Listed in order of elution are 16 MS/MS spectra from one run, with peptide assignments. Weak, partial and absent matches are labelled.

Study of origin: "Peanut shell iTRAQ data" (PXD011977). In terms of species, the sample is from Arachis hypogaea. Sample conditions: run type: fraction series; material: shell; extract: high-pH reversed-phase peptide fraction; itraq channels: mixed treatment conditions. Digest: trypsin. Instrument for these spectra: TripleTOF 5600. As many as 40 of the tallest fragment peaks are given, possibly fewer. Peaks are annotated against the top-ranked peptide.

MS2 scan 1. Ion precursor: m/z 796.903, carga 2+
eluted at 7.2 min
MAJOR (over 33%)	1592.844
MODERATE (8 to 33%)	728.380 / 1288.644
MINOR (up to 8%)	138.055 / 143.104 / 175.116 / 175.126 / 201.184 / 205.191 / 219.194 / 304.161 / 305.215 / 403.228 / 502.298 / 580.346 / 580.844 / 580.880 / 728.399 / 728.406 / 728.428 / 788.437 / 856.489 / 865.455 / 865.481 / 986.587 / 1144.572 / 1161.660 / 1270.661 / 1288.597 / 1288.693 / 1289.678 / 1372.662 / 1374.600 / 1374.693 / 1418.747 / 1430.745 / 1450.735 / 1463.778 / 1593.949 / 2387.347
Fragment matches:
| m/z | ion |
|---|---|
| 175.116 | y1 +R |
| 304.161 | y2 +E |
| 403.228 | y3 +V |
| 502.298 | y4 +V |
| 728.399 | y6 +PE |
| 580.844 | y7²⁺ +K[+304.2054] |
| 1463.778 | y10 +TSD |
| 865.455 | b5 |
| 1289.678 | b9 |
| 1418.747 | b10 +E |
| 788.437 | p-NH3²⁺ |
| 1592.844 | p |
| 305.215 | whole tag |
Plausible peptides:
1. [+42.0106]-STSDK[+304.2054]PEVVER 90%
Formula: C60[13C]7H113N18[15N]O25 | Monoisotopic mass: 1591.8360 Da | Matched intensity: 62%

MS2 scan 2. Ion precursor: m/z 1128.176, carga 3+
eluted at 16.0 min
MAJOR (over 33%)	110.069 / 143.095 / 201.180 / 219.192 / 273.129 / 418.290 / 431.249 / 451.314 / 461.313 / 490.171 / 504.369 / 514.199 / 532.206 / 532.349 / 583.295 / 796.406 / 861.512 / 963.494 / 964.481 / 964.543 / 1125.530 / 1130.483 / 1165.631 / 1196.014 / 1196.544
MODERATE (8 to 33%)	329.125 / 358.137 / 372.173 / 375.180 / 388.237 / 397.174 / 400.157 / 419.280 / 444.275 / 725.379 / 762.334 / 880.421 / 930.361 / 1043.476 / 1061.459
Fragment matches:
| m/z | ion |
|---|---|
| 451.314 | y1 +K[+304.2054] |
| 725.379 | y3 +C[+57.0215]N |
| 796.406 | y4 +A |
| 964.543 | y6 +PA |
| 762.334 | y10²⁺ |
| 461.313 | b1 +[+304.2054]-R |
| 532.349 | b2 +A |
| 1165.631 | b7 |
| 583.295 | b7²⁺ |
| 1061.459 | b15²⁺ |
| 504.369 | a2 |
| 329.125 | internal C[+57.0215]PA |
| 400.157 | internal FDH |
| 514.199 | internal PAAC[+57.0215]N |
| 110.069 | imm H |
Plausible peptides:
1. [+304.2054]-RAPPYFEC[+57.0215]TC[+57.0215]GDTFDHC[+57.0215]PAAC[+57.0215]NK[+304.2054] 90%
Formula: C130[13C]14H216N40[15N]2O44S4 | Monoisotopic mass: 3381.5249 Da | Matched intensity: 37%

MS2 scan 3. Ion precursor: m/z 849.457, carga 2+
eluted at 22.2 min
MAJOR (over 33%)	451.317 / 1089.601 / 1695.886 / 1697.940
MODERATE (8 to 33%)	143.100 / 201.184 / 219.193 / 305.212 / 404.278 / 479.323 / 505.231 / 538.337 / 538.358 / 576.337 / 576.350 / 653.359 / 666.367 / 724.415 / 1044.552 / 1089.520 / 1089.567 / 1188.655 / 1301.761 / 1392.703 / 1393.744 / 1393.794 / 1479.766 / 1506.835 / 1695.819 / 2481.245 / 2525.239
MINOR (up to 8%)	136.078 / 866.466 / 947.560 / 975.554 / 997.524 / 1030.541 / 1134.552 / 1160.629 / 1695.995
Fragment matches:
| m/z | ion |
|---|---|
| 451.317 | y1 +K[+304.2054] |
| 404.278 | b1 +[+304.2054]-V |
| 866.466 | b5 |
| 997.524 | b6 +M |
| 1134.552 | b7 +H |
| 1697.940 | p |
| 305.212 | whole tag |
Plausible peptides:
1. [+304.2054]-VGEFEMHLK[+304.2054] 90%
Formula: C63[13C]14H124N18[15N]2O20S | Monoisotopic mass: 1696.9432 Da | Matched intensity: 28%

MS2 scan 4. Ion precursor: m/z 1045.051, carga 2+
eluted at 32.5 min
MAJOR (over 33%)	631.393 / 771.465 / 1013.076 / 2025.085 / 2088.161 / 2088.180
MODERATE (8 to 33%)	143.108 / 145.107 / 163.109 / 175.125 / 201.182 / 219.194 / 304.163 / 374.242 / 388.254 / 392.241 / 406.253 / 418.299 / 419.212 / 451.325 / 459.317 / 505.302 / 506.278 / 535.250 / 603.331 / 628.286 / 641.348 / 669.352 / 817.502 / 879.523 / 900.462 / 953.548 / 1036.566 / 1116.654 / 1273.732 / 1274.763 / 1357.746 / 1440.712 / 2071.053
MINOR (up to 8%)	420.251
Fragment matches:
| m/z | ion |
|---|---|
| 175.125 | y1 +R |
| 631.393 | y5 |
| 817.502 | y7 +SV |
| 1273.732 | y12 |
| 392.241 | b1 +[+304.2054]-S |
| 506.278 | b2 +N |
| 669.352 | b3 +Y |
| 1440.712 | b11-H2O |
| 641.348 | a3 |
| 1036.566 | p-NH3²⁺ |
Plausible peptides:
1. [+304.2054]-SNYM[+15.9949]SAGQISVPIVFR 90%
Formula: C86[13C]7H149N24[15N]O27S | Monoisotopic mass: 2088.0981 Da | Matched intensity: 22%

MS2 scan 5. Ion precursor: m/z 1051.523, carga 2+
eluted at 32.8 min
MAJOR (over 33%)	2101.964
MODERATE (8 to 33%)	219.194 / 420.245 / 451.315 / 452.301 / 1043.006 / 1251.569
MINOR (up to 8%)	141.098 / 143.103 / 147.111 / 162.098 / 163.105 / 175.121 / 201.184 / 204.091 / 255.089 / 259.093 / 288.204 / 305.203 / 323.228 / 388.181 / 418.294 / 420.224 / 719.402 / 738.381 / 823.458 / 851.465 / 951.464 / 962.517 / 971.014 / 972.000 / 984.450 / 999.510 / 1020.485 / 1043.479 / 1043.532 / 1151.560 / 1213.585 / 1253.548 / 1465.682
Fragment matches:
| m/z | ion |
|---|---|
| 175.121 | y1 +R |
| 951.464 | y8 |
| 1251.569 | y11 +GQD |
| 420.245 | b1 +[+304.2054]-D |
| 738.381 | b4 +GNF |
| 851.465 | b5 +I |
| 1151.560 | b8 +GQD |
| 1043.006 | p-NH3²⁺ |
Plausible peptides:
1. [+304.2054]-DGNFIGQDEFAGPFQR 90%
Formula: C87[13C]7H136N25[15N]O29 | Monoisotopic mass: 2101.0172 Da | Matched intensity: 19%

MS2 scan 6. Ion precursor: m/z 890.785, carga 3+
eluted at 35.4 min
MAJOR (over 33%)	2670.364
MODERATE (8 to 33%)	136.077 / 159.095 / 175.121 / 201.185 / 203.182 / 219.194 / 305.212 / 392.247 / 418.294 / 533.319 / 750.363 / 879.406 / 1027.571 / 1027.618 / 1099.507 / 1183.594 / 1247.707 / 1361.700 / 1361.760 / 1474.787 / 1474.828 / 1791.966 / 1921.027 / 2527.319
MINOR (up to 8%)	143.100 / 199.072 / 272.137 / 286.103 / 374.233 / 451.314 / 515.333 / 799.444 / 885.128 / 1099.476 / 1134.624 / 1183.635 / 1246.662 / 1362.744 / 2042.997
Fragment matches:
| m/z | ion |
|---|---|
| 175.121 | y1 +R |
| 515.333 | y4 +IIN |
| 1027.571 | y9 |
| 1791.966 | y16 |
| 1921.027 | y17 +E |
| 392.247 | b1 +[+304.2054]-S |
| 750.363 | b4 +GWD |
| 879.406 | b5 +E |
| 1099.507 | b7 +YG |
| 2042.997 | b16 |
| 272.137 | y2-NH3 |
| 885.128 | p-NH3³⁺ |
| 136.077 | imm Y |
| 159.095 | imm W |
| 305.212 | whole tag |
Plausible peptides:
1. [+304.2054]-SGWDEYGIAFGRPSTNIIINR 90%
Formula: C113[13C]7H184N33[15N]O35 | Monoisotopic mass: 2669.3869 Da | Matched intensity: 33%

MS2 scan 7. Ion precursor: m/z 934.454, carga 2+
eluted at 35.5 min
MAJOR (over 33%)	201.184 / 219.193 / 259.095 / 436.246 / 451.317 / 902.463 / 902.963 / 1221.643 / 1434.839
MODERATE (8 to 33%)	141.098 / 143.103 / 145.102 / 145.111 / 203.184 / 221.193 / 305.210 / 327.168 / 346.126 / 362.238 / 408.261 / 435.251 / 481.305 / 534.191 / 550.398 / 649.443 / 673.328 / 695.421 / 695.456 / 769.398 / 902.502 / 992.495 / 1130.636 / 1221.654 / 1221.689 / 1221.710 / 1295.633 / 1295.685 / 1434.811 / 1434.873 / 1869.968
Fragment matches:
| m/z | ion |
|---|---|
| 362.238 | b1 +[+304.2054]-G |
| 673.328 | y6-CH4SO |
| 1295.633 | y12-CH4SO |
| 481.305 | a2 |
| 902.463 | p-CH4SO²⁺ |
| 305.210 | whole tag |
| 902.963 | p-CH4SO²⁺ isotope |
Plausible peptides:
1. [+304.2054]-GFGFVTFASEQAM[+15.9949]R 60%
2. [+304.2054]-MM[+15.9949]WIGAMC[+57.0215]DK[+304.2054] selected as M+1 10%

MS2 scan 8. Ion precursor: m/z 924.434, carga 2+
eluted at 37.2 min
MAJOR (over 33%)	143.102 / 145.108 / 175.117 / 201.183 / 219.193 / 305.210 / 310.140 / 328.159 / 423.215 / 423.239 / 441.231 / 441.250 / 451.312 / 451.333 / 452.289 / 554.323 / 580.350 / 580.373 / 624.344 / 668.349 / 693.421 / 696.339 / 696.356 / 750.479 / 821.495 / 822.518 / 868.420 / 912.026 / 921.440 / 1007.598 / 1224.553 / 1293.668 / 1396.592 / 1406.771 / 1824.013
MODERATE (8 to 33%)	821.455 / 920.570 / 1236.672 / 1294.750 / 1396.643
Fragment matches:
| m/z | ion |
|---|---|
| 175.117 | y1 +R |
| 868.420 | y7 |
| 1224.553 | y10 +LNE |
| 1396.592 | y12 +GD |
| 452.289 | b1 +[+304.2054]-F |
| 624.344 | b3 +GD |
| 305.210 | whole tag |
Plausible peptides:
1. [+304.2054]-FGDLNEAETNMFR 90%
Formula: C73[13C]7H122N21[15N]O26S | Monoisotopic mass: 1846.8827 Da | Matched intensity: 15%

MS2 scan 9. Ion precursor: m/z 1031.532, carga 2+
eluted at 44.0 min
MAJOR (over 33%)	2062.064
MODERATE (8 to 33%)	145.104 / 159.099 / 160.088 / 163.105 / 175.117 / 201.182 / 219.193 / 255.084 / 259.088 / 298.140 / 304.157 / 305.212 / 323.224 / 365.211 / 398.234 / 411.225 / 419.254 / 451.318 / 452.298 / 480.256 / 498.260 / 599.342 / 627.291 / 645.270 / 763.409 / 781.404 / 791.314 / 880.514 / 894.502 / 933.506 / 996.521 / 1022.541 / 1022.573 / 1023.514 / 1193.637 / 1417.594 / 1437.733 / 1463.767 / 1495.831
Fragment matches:
| m/z | ion |
|---|---|
| 451.318 | y1 +K[+304.2054] |
| 880.514 | y5 |
| 498.260 | y6²⁺ +D |
| 1463.767 | y10 |
| 452.298 | b1 +[+304.2054]-F |
| 599.342 | b2 +F |
| 996.521 | b5 +PWN |
| 1022.541 | p-H2O²⁺ |
| 305.212 | whole tag |
Plausible peptides:
1. [+304.2054]-FFPWNADPANFK[+304.2054] 99%
Formula: C86[13C]14H140N22[15N]2O23 | Monoisotopic mass: 2061.0934 Da | Matched intensity: 22%

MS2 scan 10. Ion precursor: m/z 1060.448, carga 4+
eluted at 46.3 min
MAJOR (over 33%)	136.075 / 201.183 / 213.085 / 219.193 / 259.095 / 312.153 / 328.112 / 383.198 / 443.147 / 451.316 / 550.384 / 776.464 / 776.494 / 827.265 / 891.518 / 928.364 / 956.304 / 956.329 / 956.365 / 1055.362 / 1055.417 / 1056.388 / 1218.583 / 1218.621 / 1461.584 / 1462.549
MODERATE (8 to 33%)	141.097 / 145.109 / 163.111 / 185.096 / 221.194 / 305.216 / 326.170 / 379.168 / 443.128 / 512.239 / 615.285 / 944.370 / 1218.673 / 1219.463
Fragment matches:
| m/z | ion |
|---|---|
| 451.316 | y1 +K[+304.2054] |
| 550.384 | y2 +V |
| 776.494 | y4 +PE |
| 891.518 | y5 +D |
| 1218.621 | y8 +PDD |
| 827.265 | b6 |
| 956.329 | b7 +E |
| 1055.417 | b8 +V |
| 1461.584 | b12 |
| 1218.583 | y20-NH3²⁺ |
| 312.153 | internal PDV |
| 326.170 | internal IPD |
| 328.112 | internal PDD |
| 383.198 | internal PDVA |
| 443.147 | internal PDDD |
| 512.239 | internal PDVAE |
| 136.075 | imm Y |
| 305.216 | whole tag |
Plausible peptides:
1. [+42.0106]-MEEEEHEVYGGEIPDVAEMEGDVDMSAPDDDPEVK[+304.2054] 90%
Formula: C170[13C]7H268N41[15N]O72S3 | Monoisotopic mass: 4237.7968 Da | Matched intensity: 48%

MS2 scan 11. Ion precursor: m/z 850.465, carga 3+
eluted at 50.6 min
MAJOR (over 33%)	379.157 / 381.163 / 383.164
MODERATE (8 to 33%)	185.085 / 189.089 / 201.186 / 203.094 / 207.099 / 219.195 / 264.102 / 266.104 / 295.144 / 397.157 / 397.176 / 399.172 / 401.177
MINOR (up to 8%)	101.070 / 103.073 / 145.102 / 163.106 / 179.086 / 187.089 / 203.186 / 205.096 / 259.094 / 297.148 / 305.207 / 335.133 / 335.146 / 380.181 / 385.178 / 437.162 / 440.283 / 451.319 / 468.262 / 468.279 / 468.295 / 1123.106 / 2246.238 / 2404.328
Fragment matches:
| m/z | ion |
|---|---|
| 451.319 | y1 +K[+304.2054] |
| 468.279 | b1 +[+304.2054]-Y |
| 440.283 | a1 |
| 101.070 | imm Q |
Plausible peptides:
1. [+304.2054]-YLSTVLFQSIREEVEK[+304.2054] 60%

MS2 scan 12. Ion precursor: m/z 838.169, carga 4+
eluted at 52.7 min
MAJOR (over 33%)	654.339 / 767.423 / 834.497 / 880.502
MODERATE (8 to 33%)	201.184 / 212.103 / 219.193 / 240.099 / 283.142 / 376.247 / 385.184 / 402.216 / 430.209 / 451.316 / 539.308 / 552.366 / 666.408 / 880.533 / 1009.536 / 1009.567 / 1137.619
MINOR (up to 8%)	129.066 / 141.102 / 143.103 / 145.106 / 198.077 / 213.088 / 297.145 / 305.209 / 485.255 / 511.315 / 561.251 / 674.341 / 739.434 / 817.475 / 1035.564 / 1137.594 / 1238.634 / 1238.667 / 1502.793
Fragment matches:
| m/z | ion |
|---|---|
| 451.316 | y1 +K[+304.2054] |
| 552.366 | y2 +T |
| 666.408 | y3 +N |
| 834.497 | y5 +PA |
| 1035.564 | y7 +SN |
| 376.247 | b1 +[+304.2054]-A |
| 539.308 | b2 +Y |
| 654.339 | b3 +D |
| 767.423 | b4 +L |
| 880.502 | b5 +L |
| 1009.536 | b6 +E |
| 1137.619 | b7 +Q |
| 1238.667 | b8 +T |
| 817.475 | y5-NH3 |
| 1502.793 | b11-H2O |
| 511.315 | a2 |
| 739.434 | a4 |
| 212.103 | internal PN |
| 283.142 | internal PNA |
| 430.209 | internal PNAF |
| 561.251 | internal PNAFM |
| 674.341 | internal PNAFML |
| 305.209 | whole tag |
Plausible peptides:
1. [+304.2054]-AYDLLEQTPNAFMLQQFSNPANTK[+304.2054] 99%
Formula: C136[13C]14H233N37[15N]2O45S | Monoisotopic mass: 3348.7274 Da | Matched intensity: 77%

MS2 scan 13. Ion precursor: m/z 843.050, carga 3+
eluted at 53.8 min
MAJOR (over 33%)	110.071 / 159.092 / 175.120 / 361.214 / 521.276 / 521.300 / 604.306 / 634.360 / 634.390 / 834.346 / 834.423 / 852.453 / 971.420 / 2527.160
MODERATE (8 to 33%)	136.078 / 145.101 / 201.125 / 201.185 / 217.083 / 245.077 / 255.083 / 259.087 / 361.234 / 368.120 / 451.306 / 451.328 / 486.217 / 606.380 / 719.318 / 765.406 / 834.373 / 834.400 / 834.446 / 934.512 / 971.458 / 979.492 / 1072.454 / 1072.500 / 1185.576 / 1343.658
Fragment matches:
| m/z | ion |
|---|---|
| 175.120 | y1 +R |
| 361.214 | y3 +SV |
| 604.306 | y5 +QD |
| 719.318 | y6 +D |
| 834.346 | y7 +D |
| 971.420 | y8 +H |
| 486.217 | y8²⁺ |
| 1072.454 | y9 +T |
| 1185.576 | y10 +L |
| 521.276 | b2 +[+304.2054]-TD |
| 634.360 | b3 +I |
| 765.406 | b4 +M |
| 852.453 | b5 +S |
| 834.423 | b5-H2O |
| 606.380 | a3 |
| 2527.160 | p |
| 217.083 | internal ED-CO |
| 245.077 | internal ED |
| 368.120 | internal HDD |
| 110.071 | imm H |
Plausible peptides:
1. [+304.2054]-TDIMSVFEDLTHDDQDSVR 99%
Formula: C99[13C]7H167N28[15N]O40S | Monoisotopic mass: 2526.1851 Da | Matched intensity: 59%

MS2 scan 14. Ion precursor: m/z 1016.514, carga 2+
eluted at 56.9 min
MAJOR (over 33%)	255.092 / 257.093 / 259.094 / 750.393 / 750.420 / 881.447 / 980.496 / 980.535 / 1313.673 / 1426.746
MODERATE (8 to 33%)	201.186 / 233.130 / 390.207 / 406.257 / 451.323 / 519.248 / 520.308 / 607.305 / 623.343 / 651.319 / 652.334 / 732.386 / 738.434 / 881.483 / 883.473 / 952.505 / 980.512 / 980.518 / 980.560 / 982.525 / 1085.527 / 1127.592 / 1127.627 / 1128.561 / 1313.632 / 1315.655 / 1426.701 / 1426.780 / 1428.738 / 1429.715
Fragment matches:
| m/z | ion |
|---|---|
| 451.323 | y1 +K[+304.2054] |
| 738.434 | y4 +MVG |
| 390.207 | b3 +[+42.0106]-SIF |
| 519.248 | b4 +E |
Plausible peptides:
1. [+42.0106]-SIFEYNGSALVAMVGK[+304.2054] 90%
Formula: C85[13C]7H146N21[15N]O27S | Monoisotopic mass: 2031.0654 Da | Matched intensity: 7%

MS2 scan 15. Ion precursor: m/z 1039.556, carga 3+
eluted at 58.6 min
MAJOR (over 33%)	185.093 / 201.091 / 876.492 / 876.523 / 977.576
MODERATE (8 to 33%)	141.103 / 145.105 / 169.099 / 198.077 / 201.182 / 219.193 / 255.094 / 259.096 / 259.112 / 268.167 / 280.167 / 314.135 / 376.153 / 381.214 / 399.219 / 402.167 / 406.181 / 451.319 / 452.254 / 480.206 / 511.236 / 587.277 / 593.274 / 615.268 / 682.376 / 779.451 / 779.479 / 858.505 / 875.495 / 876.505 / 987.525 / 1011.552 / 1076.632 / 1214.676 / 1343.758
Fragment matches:
| m/z | ion |
|---|---|
| 451.319 | y1 +K[+304.2054] |
| 779.451 | y5 |
| 876.505 | y6 +P |
| 977.576 | y7 +T |
| 1076.632 | y8 +V |
| 1343.758 | y11 +PAV |
| 185.093 | b2 +[+42.0106]-AA |
| 314.135 | b3 +E |
| 381.214 | y5-H2O²⁺ |
| 858.505 | y6-H2O |
| 480.206 | b5-H2O |
| 593.274 | b6-H2O |
| 268.167 | internal PAV |
| 399.219 | internal PSIT |
Plausible peptides:
1. [+42.0106]-AAEPSITAIQFENLVFPAVVTPPGSSK[+304.2054] 90%
Formula: C136[13C]7H226N33[15N]O43 | Monoisotopic mass: 3115.6748 Da | Matched intensity: 35%

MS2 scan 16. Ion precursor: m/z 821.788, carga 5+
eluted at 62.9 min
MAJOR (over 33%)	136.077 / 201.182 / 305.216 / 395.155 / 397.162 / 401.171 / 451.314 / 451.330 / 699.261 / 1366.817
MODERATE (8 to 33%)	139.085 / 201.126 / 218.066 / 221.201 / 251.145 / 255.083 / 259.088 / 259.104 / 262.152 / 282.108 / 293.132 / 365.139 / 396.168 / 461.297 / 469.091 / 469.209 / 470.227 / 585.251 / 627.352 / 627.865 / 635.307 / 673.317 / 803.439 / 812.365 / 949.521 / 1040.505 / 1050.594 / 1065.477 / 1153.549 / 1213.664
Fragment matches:
| m/z | ion |
|---|---|
| 469.209 | y3 +MYR |
| 699.261 | y5 +DD |
| 812.365 | y6 +I |
| 1040.505 | y8 +DL |
| 1153.549 | y9 +L |
| 627.352 | b6²⁺ |
| 1366.817 | b7 +I |
| 803.439 | b5-H2O |
| 397.162 | internal MQH |
| 136.077 | imm Y |
| 305.216 | whole tag |
Plausible peptides:
1. [+304.2054]-STNVDK[+304.2054]IPSDLEGMEMSMQHLLDLIDDMYR 60%